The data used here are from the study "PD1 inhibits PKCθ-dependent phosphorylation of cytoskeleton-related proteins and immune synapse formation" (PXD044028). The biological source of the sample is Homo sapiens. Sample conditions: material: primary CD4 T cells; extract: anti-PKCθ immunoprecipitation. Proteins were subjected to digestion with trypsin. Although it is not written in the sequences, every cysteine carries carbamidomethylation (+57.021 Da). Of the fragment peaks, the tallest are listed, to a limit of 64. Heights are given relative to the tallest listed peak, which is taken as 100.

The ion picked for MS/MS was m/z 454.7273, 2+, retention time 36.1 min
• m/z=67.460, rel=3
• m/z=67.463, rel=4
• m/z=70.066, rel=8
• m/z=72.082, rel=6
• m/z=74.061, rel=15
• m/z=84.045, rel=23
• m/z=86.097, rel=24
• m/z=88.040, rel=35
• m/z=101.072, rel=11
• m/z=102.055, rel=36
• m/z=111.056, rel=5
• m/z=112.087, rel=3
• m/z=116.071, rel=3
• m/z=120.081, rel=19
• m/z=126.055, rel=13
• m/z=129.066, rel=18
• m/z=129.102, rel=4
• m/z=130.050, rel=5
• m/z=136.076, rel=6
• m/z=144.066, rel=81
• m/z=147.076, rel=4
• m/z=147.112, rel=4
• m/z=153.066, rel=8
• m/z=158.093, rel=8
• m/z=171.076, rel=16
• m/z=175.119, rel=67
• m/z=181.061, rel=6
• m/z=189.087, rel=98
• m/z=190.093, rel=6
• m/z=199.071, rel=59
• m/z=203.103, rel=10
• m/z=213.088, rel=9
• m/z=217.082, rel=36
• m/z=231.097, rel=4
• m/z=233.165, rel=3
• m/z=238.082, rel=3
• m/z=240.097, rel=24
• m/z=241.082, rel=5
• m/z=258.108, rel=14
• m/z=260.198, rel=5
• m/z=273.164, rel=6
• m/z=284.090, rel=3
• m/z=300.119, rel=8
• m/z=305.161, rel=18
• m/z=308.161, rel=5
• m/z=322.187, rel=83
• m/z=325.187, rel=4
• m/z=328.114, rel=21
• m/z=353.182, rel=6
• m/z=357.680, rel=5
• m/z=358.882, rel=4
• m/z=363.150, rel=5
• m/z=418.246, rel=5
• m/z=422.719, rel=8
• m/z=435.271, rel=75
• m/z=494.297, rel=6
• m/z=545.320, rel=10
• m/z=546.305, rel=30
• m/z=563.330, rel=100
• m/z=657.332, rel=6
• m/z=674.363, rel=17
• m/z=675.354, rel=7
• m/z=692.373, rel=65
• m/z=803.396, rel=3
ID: DTEQIFR - 90%
Calculated monoisotopic mass: 907.4399 Da; Precursor error: +0.1 ppm; Residues the ladder does not order: D1-T2
Ion assignments:
ion	m/z
y1+ +R	175.119
y2+ +F	322.187
y3+ +I	435.271
y4+ +Q	563.330
y5+ +E	692.373
b2+ +DT	217.082
y1-NH3+	158.093
y2-NH3+	305.161
y3-NH3+	418.246
y4-H2O+	545.320
y4-NH3+	546.305
y5-H2O+	674.363
b2-H2O+	199.071
b3-H2O+	328.114
a1+	88.040
a2+	189.087
int TE-CO	203.103
int TE-H2O	213.088
int TE	231.097
int EQ-H2O	240.097
int EQ	258.108
T immonium	74.061
E-H2O immonium	84.045
L/I immonium	86.097
Q immonium	101.072
E immonium	102.055
R-NH3 immonium	112.087
F immonium	120.081